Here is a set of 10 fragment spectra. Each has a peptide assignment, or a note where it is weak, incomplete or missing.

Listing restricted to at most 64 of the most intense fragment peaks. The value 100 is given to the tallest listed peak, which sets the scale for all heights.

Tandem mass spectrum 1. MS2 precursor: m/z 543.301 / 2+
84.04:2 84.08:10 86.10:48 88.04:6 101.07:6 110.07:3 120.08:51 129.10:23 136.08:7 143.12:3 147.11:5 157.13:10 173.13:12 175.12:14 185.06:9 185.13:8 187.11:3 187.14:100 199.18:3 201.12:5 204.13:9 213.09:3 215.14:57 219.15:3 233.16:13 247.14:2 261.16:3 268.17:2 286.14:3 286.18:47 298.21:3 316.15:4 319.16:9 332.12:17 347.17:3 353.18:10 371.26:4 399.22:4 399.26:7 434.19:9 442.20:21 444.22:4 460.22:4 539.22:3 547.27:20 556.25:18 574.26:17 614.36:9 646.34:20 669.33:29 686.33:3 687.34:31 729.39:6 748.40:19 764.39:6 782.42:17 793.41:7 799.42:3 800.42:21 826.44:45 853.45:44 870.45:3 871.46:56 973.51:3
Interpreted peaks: 175.12 [y1] | 347.17 [y3] | 460.22 [y4] | 574.26 [y5] | 687.34 [y6] | 800.42 [y7] | 871.46 [y8] | 215.14 [b2] | 286.18 [b3] | 399.26 [b4] | 442.20 [y4-H2O] | 556.25 [y5-H2O] | 669.33 [y6-H2O] | 782.42 [y7-H2O] | 853.45 [y8-H2O] | 268.17 [b3-H2O] | 187.14 [a2] | 371.26 [a4] | 157.13 [int LA-CO] | 185.13 [int LA] | 298.21 [int LAI] | 86.10 [Imm-L/I] | 88.04 [Imm-D]
Ranking:
1. TLAILNP[Oxidation]GDR [more likely than not]
Observed mass: 1084.587 Da

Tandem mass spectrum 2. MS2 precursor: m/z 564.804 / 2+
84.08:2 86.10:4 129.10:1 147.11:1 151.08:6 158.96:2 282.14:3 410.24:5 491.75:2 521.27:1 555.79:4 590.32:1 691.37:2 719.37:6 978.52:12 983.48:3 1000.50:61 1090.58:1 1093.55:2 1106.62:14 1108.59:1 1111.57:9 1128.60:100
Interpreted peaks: nothing assigned
Ranking: no peptide assigned
Observed mass: 1127.593 Da

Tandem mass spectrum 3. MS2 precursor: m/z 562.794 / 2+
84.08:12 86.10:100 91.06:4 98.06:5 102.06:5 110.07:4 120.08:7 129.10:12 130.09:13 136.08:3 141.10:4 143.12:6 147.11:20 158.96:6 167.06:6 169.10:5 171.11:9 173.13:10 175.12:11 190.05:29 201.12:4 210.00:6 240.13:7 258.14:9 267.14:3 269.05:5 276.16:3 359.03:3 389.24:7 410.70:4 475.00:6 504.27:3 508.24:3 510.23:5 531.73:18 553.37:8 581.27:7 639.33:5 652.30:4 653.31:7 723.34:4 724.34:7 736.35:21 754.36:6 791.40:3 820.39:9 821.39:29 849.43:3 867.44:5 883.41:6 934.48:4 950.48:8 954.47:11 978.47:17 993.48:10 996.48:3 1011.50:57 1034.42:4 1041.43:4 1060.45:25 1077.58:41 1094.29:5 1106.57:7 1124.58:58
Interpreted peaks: 147.11 [y1] | 276.16 [y2] | 389.24 [y3] | 504.27 [y4] | 754.36 [y6] | 867.44 [y7] | 954.47 [y8] | 1011.50 [y9] | 171.11 [b2] | 258.14 [b3] | 508.24 [b5] | 736.35 [b7] | 849.43 [b8] | 978.47 [b9] | 129.10 [y1-H2O] | 130.09 [y1-NH3] | 993.48 [y9-H2O] | 240.13 [b3-H2O] | 143.12 [a2] | 950.48 [a9] | 1124.58 [precursor] | 173.13 [int SL-CO] | 201.12 [int SL] | 84.08 [Imm-K-NH3] | 86.10 [Imm-L/I] | 102.06 [Imm-E]
Ranking:
1. IGSLDIDLEK and a sodium ion in place of a proton (+21.982 Da), position not fixed by the fragments [highly likely]
Observed mass: 1123.573 Da

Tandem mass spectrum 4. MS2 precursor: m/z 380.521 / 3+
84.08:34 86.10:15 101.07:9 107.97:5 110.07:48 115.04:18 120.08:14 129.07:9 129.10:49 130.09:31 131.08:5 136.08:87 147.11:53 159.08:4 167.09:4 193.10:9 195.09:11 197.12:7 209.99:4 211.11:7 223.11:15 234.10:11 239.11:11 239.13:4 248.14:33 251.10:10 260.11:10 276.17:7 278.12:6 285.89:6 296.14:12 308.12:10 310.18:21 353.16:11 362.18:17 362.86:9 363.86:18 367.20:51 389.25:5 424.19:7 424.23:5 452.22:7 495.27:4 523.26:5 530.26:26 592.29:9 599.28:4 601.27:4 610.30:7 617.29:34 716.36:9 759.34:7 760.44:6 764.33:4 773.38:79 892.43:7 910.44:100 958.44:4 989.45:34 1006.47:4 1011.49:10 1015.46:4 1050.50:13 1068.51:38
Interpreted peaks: 147.11 [y1] | 310.18 [y2] | 367.20 [y3] | 530.26 [y4] | 617.29 [y5] | 716.36 [y6] | 773.38 [y7] | 910.44 [y8] | 1011.49 [y9] | 1068.51 [y10] | 129.07 [b2] | 424.19 [b5] | 523.26 [b6] | 610.30 [b7] | 129.10 [y1-H2O] | 130.09 [y1-NH3] | 599.28 [y5-H2O] | 892.43 [y8-H2O] | 1050.50 [y10-H2O] | 592.29 [b7-H2O] | 101.07 [a2] | 495.27 [a6] | 131.08 [int GT-CO] | 159.08 [int GT] | 167.09 [int HG-CO] | 195.09 [int HG] | 223.11 [int SY-CO] | 239.11 [int TH] | 251.10 [int SY] | 278.12 [int GTH-H2O] | 296.14 [int GTH] | 308.12 [int SYG] | 353.16 [int GTHG] | 84.08 [Imm-K-NH3] | 110.07 [Imm-H] | 136.08 [Imm-Y]
Ranking:
1. AGTHGVSYGYK [almost certain]
Modifications: none; Formula: C51H74N14O16; Observed mass: 1138.541 Da

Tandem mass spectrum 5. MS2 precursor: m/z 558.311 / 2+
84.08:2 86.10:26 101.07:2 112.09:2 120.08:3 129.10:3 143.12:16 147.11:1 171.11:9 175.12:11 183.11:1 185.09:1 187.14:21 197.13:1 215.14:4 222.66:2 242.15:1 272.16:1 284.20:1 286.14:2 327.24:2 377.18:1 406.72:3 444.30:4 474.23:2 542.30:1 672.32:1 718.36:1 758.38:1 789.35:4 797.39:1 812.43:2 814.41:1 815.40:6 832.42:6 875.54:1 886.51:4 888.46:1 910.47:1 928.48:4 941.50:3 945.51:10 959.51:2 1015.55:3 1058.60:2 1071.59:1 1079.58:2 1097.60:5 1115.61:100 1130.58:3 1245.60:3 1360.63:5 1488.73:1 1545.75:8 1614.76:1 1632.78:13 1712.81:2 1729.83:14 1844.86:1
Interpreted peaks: 175.12 [y1] | 444.30 [y3] | 832.42 [y7] | 945.51 [y8] | 1058.60 [y9] | 171.11 [b2] | 284.20 [b3] | 672.32 [b7] | 941.50 [b9] | 542.30 [y4-NH3] | 758.38 [y6-NH3] | 814.41 [y7-H2O] | 815.40 [y7-NH3] | 928.48 [y8-NH3] | 143.12 [a2] | 1115.61 [precursor] | 272.16 [int LGT] | 86.10 [Imm-L/I] | 112.09 [Imm-R-NH3]
Ranking:
1. GLLGTDDLRR [almost certain]
Modifications: none; Formula: C46H82N16O16; Observed mass: 1114.607 Da

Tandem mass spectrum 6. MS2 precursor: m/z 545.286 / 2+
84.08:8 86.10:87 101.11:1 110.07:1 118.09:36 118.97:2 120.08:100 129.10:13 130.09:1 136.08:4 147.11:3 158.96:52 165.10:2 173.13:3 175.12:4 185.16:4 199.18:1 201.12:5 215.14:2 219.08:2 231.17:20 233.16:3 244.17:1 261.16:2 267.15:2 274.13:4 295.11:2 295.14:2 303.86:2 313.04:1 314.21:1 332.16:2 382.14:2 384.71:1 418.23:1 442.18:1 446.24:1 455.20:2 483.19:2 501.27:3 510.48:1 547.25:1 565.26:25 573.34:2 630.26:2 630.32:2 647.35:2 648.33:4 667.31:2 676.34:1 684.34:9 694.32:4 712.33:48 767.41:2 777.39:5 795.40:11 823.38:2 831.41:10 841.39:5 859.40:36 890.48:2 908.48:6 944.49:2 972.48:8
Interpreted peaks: 118.09 [y1] | 231.17 [y2] | 418.23 [b4] | 565.26 [b5] | 712.33 [b6] | 859.40 [b7] | 972.48 [b8] | 501.27 [b5-CH4SO] | 547.25 [b5-H2O] | 274.13 [b5-H2O^2] | 648.33 [b6-CH4SO] | 694.32 [b6-H2O] | 795.40 [b7-CH4SO] | 841.39 [b7-H2O] | 908.48 [b8-CH4SO] | 101.11 [a1] | 684.34 [a6] | 831.41 [a7] | 944.49 [a8] | 233.16 [int FL-CO] | 261.16 [int FL] | 267.15 [int FF-CO] | 295.11 [int M[Oxidation]F] | 295.14 [int FF] | 382.14 [int SM[Oxidation]F] | 442.18 [int M[Oxidation]FF] | 483.19 [int TSM[Oxidation]F] | 84.08 [Imm-K-NH3] | 86.10 [Imm-L/I] | 120.08 [Imm-F]
Ranking:
1. KTTSM[Oxidation]FFLV [almost certain]
Modifications: oxidation on M5; Formula: C51H80N10O14S; Observed mass: 1088.557 Da

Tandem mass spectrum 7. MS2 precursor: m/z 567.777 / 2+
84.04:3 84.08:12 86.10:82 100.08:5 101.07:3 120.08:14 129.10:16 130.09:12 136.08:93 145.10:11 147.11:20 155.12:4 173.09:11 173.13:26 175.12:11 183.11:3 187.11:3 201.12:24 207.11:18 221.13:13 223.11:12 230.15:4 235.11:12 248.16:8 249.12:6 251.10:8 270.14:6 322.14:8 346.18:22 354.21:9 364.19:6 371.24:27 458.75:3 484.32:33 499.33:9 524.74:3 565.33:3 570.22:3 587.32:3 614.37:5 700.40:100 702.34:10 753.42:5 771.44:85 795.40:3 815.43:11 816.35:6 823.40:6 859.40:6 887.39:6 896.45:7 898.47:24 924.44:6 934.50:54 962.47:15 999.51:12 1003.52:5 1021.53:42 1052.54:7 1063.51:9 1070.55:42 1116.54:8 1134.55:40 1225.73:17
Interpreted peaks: 147.11 [y1] | 248.16 [y2] | 565.33 [y5] | 702.34 [y6] | 815.43 [y7] | 962.47 [y8] | 1063.51 [y9] | 173.09 [b2] | 570.22 [b5] | 816.35 [b7] | 887.39 [b8] | 129.10 [y1-H2O] | 130.09 [y1-NH3] | 230.15 [y2-H2O] | 898.47 [y8-CH4SO] | 999.51 [y9-CH4SO] | 823.40 [b8-CH4SO] | 924.44 [b9-CH4SO] | 145.10 [a2] | 859.40 [a8] | 1134.55 [precursor] | 84.08 [Imm-K-NH3] | 86.10 [Imm-L/I] | 120.08 [Imm-F]
Ranking:
1. ATM[Oxidation]IDVFATK, carrying a sodium ion in place of a proton (+21.982 Da) at an undetermined site [more likely than not]
Observed mass: 1133.539 Da

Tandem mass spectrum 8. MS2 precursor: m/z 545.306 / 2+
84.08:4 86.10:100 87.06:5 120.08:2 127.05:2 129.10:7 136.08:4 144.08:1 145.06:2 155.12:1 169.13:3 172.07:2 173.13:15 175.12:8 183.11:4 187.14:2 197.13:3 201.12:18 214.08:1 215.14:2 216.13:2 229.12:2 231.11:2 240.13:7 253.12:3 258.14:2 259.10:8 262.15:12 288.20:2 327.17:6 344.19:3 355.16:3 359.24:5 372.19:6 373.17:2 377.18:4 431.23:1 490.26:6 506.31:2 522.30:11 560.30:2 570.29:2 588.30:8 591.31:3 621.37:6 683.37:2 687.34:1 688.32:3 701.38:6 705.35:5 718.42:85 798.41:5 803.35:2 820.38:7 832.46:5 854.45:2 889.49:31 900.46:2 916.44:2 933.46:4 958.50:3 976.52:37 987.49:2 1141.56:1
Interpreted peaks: nothing assigned
Ranking: unidentified
Observed mass: 1088.597 Da

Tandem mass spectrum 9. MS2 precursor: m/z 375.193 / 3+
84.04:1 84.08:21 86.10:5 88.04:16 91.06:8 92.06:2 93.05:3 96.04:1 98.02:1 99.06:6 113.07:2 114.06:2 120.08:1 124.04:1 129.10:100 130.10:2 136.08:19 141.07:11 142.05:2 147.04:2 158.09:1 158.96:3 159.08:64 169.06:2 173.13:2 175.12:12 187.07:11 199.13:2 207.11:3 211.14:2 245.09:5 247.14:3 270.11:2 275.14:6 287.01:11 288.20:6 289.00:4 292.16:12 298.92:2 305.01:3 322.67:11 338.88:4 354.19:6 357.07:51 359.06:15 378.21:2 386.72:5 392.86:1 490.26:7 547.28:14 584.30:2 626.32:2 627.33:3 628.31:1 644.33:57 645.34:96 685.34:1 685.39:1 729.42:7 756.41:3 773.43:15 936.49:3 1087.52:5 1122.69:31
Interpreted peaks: 175.12 [y1] | 288.20 [y2] | 490.26 [y4] | 547.28 [y5] | 644.33 [y6] | 322.67 [y6^2] | 386.72 [y7^2] | 187.07 [b2] | 158.09 [y1-NH3] | 626.32 [y6-H2O] | 169.06 [b2-H2O] | 88.04 [a1] | 159.08 [a2] | 270.11 [int PGD] | 84.08 [Imm-K-NH3] | 86.10 [Imm-L/I] | 136.08 [Imm-Y] | 627.33 [y6-H2O+i] | 645.34 [y6+i]
Ranking:
1. DAYKPGDSIR as its M+2 isotope [almost certain]
Modifications: none; Formula: C48H76N14O17; Observed mass: 1122.557 Da (M+2 peak)

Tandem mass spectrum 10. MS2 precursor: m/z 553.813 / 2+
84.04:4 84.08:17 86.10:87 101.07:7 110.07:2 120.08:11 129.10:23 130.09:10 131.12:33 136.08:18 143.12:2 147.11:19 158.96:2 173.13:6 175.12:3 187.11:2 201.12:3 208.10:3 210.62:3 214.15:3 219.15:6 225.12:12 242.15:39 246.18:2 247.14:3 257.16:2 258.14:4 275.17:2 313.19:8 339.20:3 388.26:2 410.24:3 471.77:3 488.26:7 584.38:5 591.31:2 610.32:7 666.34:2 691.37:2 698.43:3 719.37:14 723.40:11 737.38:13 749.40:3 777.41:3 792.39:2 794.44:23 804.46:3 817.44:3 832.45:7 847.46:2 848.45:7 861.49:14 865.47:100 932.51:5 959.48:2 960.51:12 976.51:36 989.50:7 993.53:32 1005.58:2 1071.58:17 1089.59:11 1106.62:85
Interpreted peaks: 147.11 [y1] | 275.17 [y2] | 388.26 [y3] | 610.32 [y5] | 723.40 [y6] | 794.44 [y7] | 865.47 [y8] | 993.53 [y9] | 242.15 [b2] | 313.19 [b3] | 719.37 [b7] | 832.45 [b8] | 960.51 [b9] | 129.10 [y1-H2O] | 130.09 [y1-NH3] | 257.16 [y2-H2O] | 258.14 [y2-NH3] | 777.41 [y7-NH3] | 847.46 [y8-H2O] | 848.45 [y8-NH3] | 976.51 [y9-NH3] | 488.26 [y9-H2O^2] | 225.12 [b2-NH3] | 214.15 [a2] | 691.37 [a7] | 804.46 [a8] | 932.51 [a9] | 1106.62 [precursor] | 84.04 [Imm-Q-NH3] | 84.08 [Imm-K-NH3] | 86.10 [Imm-L/I] | 101.07 [Imm-Q]
Ranking:
1. LQAALAELQK, carrying a sodium ion in place of a proton (+21.982 Da) at an undetermined site [highly likely]
Observed mass: 1105.611 Da

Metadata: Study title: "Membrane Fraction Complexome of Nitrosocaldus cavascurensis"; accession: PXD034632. Sample: Candidatus Nitrosocaldus cavascurensis. Proteolysis: trypsin. Instrument used: Q Exactive HF. Fragment peaks have been charge-reduced to 1+ wherever their charge could be determined.